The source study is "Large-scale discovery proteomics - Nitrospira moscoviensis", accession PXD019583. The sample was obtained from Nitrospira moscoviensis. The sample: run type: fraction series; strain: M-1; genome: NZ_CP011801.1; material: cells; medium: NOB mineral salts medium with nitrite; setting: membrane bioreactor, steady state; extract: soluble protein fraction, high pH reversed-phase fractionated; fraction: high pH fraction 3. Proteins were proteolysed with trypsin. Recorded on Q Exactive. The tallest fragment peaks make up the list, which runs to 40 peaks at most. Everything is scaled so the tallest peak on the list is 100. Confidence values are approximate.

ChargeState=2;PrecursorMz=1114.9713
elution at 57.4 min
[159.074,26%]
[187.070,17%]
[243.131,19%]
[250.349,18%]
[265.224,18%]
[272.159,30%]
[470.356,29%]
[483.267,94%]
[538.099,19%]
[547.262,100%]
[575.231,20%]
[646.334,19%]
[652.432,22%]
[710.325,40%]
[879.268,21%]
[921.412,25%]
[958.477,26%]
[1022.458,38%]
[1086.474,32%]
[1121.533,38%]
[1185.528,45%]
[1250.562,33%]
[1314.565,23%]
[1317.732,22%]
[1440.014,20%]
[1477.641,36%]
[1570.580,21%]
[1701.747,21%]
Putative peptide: SAIEGETYEYTQM[Oxidation]YPGM[Oxidation]AR, good, 90%
PTMs: oxidation on M13 and oxidation on M17; Molecular formula: C95H141N23O35S2; Calculated mass: 2227.9402 Da; Error: -5.4 ppm; Bond coverage: 4 of 18; Residues the ladder does not order: S1-A2, E4-M13, P15-R19
Identified fragments: 547.262: y5 | 483.267: y5-CH4SO | 1185.528: y10-CH4SO | 710.325: y6 | 1477.641: y12-CH4SO | 272.159: b3 | 159.074: b2 | 1314.565: y11-CH4SO